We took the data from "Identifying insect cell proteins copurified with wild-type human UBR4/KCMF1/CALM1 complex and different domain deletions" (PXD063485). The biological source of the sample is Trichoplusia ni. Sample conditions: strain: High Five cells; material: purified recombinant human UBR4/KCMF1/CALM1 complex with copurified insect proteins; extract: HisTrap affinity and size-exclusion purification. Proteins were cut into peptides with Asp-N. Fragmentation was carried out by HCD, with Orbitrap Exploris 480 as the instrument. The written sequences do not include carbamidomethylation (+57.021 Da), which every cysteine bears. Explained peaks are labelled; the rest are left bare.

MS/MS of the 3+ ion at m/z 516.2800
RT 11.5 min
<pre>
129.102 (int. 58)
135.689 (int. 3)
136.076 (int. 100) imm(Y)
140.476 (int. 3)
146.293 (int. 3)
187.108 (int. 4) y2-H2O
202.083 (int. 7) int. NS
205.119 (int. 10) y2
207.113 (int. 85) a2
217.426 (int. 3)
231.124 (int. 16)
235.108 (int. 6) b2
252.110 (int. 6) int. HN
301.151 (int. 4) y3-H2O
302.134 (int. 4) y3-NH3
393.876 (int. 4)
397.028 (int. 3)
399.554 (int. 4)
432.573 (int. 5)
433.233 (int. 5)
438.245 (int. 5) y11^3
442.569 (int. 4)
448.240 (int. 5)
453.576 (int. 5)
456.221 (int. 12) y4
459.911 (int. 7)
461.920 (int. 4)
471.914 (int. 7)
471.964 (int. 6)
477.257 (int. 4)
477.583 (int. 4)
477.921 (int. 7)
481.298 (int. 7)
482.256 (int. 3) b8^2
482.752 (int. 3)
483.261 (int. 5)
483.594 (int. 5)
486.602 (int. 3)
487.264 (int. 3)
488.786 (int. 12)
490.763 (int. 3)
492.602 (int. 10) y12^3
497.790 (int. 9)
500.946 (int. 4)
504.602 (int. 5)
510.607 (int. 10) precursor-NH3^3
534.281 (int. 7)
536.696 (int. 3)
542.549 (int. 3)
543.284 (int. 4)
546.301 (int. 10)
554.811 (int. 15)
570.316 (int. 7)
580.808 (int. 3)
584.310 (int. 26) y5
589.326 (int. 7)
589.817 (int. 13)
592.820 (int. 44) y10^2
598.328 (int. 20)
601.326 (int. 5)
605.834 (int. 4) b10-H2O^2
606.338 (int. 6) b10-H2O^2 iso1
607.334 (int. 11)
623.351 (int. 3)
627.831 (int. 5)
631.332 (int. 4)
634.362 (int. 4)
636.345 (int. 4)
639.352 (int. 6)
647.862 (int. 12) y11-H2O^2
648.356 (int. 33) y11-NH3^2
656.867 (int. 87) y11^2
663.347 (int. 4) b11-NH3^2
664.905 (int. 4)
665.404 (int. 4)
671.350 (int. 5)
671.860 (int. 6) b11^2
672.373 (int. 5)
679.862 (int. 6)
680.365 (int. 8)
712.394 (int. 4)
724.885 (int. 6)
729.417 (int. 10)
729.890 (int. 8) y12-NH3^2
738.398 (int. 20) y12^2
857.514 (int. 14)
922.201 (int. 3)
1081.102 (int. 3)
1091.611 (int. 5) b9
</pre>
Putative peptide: AYKARMNKKHNSV (very high)
Mods: none; Share of listed intensity explained: 55%; Cleavages seen: 6 of 12; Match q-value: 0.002; Taxon: Trichoplusia ni; Specificity: one end was not made by the enzyme